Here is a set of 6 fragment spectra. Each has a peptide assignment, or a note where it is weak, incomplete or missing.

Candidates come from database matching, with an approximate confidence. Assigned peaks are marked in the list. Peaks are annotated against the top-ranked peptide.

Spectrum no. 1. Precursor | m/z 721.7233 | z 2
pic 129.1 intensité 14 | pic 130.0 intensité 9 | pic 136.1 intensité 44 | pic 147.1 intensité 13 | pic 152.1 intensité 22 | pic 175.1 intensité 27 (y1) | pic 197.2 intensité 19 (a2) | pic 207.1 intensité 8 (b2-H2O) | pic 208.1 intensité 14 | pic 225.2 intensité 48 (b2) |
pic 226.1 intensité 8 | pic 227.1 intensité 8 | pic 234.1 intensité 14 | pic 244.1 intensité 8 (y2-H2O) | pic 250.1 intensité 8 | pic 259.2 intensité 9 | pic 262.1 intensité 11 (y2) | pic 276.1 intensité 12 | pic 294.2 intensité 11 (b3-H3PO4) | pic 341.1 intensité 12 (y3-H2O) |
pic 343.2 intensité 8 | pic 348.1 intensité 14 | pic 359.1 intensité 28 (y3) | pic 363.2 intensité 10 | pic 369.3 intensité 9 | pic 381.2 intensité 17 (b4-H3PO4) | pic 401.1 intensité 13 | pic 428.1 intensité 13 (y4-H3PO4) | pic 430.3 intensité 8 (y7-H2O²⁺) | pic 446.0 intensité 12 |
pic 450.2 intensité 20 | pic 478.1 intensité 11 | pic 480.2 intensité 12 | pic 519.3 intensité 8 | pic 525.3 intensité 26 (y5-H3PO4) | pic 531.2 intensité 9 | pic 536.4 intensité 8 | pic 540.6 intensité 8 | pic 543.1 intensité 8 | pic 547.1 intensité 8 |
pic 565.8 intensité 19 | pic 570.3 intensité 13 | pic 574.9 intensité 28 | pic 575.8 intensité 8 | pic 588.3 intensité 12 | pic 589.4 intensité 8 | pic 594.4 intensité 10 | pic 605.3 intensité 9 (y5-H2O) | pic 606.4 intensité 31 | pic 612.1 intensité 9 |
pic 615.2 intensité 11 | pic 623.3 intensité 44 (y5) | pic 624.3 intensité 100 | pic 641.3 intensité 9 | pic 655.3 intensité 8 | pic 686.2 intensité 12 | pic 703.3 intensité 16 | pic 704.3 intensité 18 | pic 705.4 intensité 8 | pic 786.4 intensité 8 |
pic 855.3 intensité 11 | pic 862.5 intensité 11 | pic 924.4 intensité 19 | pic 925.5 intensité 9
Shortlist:
#1 SHS[Phospho]SSSS[Phospho]PS[Phospho]PSR (prob. 20%)
#2 SHS[Phospho]S[Phospho]SSSPS[Phospho]PSR (prob. 20%)
#3 SHS[Phospho]SSS[Phospho]SPS[Phospho]PSR (prob. 10%)
#4 SHS[Phospho]SS[Phospho]SSPS[Phospho]PSR (prob. 10%)

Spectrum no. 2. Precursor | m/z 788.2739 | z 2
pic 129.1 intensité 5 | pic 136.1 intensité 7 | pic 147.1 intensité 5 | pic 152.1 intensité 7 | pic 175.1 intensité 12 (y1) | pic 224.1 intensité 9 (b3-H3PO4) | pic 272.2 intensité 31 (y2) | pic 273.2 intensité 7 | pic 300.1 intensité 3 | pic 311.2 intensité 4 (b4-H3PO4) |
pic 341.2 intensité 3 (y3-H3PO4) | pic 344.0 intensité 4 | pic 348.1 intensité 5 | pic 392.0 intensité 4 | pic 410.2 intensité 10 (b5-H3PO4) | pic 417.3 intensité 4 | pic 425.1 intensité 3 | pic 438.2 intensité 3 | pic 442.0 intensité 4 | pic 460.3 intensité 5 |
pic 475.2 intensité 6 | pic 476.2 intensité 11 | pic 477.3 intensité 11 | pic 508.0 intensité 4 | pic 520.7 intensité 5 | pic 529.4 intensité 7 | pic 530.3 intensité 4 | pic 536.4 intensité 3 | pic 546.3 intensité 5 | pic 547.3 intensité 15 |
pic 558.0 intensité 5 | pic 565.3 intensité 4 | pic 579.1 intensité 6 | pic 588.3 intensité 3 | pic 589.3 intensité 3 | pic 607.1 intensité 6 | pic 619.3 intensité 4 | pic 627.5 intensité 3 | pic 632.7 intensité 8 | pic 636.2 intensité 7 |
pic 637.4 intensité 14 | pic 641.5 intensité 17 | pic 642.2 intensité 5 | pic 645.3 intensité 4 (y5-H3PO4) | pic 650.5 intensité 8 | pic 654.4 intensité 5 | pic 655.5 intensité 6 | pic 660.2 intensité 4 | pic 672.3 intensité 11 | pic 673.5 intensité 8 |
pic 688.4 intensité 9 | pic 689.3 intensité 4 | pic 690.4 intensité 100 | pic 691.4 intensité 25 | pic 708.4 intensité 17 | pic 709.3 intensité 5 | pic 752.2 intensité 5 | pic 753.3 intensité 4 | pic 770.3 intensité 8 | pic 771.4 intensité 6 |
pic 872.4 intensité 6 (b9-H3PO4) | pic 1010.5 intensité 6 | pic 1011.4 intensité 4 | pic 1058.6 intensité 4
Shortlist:
#1 S[Phospho]PGSVSTHHS[Phospho]S[Phospho]PR (prob. 55%)
#2 S[Phospho]PGSVST[Phospho]HHSS[Phospho]PR (prob. 25%)
#3 S[Phospho]PGSVS[Phospho]THHSS[Phospho]PR (prob. 10%)
From protein: Membrane-associated guanylate kinase, WW and PDZ domain-containing protein 2 (Magi2, Q9WVQ1)

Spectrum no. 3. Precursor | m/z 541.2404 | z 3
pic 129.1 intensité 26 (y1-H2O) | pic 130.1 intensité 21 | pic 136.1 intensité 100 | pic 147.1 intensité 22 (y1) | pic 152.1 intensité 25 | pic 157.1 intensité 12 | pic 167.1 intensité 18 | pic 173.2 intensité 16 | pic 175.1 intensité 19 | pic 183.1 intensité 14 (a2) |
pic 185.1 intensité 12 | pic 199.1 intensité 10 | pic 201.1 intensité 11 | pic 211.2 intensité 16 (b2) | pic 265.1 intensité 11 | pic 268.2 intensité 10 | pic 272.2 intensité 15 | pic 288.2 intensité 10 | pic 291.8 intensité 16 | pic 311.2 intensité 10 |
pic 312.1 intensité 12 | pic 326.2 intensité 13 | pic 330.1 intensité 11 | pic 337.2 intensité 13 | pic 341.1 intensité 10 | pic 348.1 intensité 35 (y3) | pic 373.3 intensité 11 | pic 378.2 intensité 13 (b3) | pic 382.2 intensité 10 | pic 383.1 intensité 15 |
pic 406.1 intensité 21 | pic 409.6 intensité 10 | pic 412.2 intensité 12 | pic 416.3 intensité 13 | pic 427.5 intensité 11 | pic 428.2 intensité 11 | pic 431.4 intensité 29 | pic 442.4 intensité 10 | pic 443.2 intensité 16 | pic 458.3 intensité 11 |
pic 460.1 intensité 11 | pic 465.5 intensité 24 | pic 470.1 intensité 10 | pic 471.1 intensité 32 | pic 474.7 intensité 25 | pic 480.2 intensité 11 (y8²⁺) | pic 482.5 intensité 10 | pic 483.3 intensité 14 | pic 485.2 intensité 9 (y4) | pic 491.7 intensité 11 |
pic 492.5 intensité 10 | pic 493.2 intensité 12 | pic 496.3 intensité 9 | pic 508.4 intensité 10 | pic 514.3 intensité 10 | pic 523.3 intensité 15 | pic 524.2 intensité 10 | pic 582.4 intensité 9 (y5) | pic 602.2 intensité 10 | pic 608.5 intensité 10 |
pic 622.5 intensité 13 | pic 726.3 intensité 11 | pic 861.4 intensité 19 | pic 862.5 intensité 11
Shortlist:
#1 LPS[Phospho]PTSPLS[Phospho]PHSNK (prob. 55%)
#2 LPSPTS[Phospho]PLS[Phospho]PHSNK (prob. 30%)
#3 LPSPT[Phospho]SPLS[Phospho]PHSNK (prob. 10%)
From protein: Protein piccolo (Pclo, Q9QYX7)

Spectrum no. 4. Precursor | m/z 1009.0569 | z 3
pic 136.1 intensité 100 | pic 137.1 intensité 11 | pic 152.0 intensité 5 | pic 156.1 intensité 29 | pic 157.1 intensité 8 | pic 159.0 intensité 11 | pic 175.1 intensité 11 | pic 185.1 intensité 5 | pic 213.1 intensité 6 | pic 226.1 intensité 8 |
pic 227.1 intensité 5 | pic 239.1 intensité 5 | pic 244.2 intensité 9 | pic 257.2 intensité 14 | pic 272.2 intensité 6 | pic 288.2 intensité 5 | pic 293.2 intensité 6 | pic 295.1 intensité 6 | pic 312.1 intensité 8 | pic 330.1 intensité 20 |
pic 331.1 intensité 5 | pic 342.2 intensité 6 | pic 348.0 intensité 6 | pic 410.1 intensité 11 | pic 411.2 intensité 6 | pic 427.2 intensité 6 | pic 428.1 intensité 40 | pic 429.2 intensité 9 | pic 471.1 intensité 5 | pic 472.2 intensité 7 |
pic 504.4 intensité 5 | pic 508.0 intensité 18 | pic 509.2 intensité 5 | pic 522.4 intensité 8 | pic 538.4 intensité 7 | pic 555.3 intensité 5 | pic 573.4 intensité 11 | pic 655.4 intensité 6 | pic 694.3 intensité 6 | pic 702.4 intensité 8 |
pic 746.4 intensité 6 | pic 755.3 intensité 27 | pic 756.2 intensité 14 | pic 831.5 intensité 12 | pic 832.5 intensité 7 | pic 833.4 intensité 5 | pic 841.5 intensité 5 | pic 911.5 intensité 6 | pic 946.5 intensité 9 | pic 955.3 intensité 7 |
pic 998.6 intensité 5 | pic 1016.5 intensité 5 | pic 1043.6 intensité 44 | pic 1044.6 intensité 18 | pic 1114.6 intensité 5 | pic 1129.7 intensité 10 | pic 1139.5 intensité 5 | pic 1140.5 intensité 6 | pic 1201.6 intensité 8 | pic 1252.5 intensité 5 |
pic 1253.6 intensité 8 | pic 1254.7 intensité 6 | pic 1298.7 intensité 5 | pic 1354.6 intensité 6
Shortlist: unknown

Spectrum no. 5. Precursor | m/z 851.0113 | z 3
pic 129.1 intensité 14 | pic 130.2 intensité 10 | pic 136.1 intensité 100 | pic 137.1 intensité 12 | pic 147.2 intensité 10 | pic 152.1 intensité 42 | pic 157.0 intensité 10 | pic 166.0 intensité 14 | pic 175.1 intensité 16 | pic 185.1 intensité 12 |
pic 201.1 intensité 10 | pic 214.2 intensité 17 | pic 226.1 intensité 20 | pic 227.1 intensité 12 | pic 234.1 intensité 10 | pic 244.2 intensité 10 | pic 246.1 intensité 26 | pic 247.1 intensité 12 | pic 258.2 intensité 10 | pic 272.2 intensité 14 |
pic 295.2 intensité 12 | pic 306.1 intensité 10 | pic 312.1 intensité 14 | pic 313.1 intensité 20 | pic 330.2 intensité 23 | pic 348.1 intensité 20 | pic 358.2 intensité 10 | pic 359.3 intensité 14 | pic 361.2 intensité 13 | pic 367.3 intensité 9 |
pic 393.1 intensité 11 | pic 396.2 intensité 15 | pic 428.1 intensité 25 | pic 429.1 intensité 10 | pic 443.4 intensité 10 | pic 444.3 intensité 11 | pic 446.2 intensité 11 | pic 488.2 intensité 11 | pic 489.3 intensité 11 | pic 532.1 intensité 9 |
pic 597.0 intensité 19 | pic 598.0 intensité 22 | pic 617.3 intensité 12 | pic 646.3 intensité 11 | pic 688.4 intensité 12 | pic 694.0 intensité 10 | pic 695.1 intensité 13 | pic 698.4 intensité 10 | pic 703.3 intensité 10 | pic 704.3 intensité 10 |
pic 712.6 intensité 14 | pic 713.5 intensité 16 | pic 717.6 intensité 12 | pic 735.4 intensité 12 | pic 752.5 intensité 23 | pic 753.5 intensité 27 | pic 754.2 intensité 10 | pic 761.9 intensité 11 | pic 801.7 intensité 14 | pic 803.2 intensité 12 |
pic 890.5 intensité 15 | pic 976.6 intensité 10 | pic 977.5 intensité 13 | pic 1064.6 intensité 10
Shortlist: no confident match

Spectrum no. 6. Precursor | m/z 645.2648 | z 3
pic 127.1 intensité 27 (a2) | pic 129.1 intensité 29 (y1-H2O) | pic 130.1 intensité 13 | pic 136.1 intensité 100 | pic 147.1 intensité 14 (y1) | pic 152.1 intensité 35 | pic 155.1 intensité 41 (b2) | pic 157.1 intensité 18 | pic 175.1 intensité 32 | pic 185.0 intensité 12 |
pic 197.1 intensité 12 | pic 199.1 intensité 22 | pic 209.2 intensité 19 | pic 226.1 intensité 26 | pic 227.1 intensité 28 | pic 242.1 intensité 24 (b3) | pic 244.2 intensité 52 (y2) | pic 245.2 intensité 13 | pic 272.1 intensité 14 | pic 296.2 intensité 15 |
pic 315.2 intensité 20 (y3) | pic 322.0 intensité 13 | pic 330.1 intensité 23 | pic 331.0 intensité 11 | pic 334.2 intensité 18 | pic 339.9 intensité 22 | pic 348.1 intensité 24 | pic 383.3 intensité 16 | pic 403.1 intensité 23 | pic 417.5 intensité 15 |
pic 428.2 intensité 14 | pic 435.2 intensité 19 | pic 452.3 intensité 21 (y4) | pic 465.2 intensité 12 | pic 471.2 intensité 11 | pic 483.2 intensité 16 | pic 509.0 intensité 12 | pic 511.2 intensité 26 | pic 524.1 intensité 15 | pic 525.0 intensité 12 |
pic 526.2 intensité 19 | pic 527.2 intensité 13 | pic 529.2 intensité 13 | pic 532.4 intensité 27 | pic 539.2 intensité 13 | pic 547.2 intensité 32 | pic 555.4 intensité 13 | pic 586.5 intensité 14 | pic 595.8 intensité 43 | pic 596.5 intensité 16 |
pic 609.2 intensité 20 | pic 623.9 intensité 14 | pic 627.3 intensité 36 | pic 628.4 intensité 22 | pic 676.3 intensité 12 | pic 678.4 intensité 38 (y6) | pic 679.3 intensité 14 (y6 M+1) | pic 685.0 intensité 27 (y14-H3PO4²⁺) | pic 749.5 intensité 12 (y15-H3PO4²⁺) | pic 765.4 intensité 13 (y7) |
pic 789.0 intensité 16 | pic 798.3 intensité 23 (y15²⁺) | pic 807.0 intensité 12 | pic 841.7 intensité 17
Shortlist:
#1 GPSPEGSSSSES[Phospho]SPEHAPK (prob. 35%)
#2 GPSPEGSSSS[Phospho]ESSPEHAPK (prob. 20%)
#3 GPSPEGSSSSESS[Phospho]PEHAPK (prob. 15%)
#4 GPSPEGSSS[Phospho]SESSPEHAPK (prob. 10%)

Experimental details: The biological source of the sample is Mus musculus. Tandem mass spectra were obtained on Orbitrap Fusion Lumos. Fragment tolerance: 0.5 m/z.